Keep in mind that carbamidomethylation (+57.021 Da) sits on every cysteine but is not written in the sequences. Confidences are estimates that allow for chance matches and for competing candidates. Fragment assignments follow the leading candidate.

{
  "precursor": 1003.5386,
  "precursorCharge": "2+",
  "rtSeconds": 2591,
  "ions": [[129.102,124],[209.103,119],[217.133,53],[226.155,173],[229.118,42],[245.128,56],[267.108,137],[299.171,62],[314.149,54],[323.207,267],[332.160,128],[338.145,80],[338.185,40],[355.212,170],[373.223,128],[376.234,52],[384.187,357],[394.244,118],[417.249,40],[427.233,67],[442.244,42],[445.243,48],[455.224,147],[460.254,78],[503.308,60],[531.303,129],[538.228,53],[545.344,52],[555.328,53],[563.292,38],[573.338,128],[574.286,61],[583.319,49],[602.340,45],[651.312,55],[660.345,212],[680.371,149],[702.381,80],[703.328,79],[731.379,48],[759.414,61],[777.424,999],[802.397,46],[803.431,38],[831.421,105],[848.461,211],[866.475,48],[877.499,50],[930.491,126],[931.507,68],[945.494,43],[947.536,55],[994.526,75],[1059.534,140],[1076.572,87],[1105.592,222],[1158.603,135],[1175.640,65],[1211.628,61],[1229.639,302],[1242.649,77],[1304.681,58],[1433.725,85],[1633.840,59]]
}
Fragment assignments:
y_3: 384.187
y_4: 455.224
y_5: 583.319
y_6: 680.371
y_7: 777.424
y_8: 848.461
y_9: 947.536
y_10: 1076.572
y_11: 1175.640
y_12: 1304.681
y_13: 1433.725
y_15: 1633.840
b_2: 226.155
b_3: 373.223
b_4: 460.254
b_5: 573.338
b_6: 702.381
b_7: 831.421
b_8: 930.491
b_9: 1059.534
b_10: 1158.603
b_11: 1229.639
y_2-H2O: 229.118
y_7-H2O: 759.414
b_3-H2O: 355.212
b_4-H2O: 442.244
b_5-H2O: 555.328
b_11-H2O: 1211.628
b_15-NH3^2+: 803.431
a_5: 545.344
prec-H2O^2+: 994.526
int AH: 209.103
int PF-CO: 217.133
int PF: 245.128
int HE: 267.108
int PFS-H2O: 314.149
int PPK: 323.207
int PFS: 332.160
int AHE: 338.145
int APPK: 394.244
int PFSI: 445.243
int PPKAH: 531.303
int PKAHE: 563.292
int PFSIE: 574.286
int PPKAHE: 660.345
int PFSIEE: 703.328
Sequence: KPFSIEEVEVAPPKAHEV (almost certain)
PTMs: none | Formula: C92H144N22O28 | Precursor mass error: +5.3 ppm | Observed mass: 2005.063 Da

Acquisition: The specimen is from Homo sapiens. Precursor fragmentation: HCD.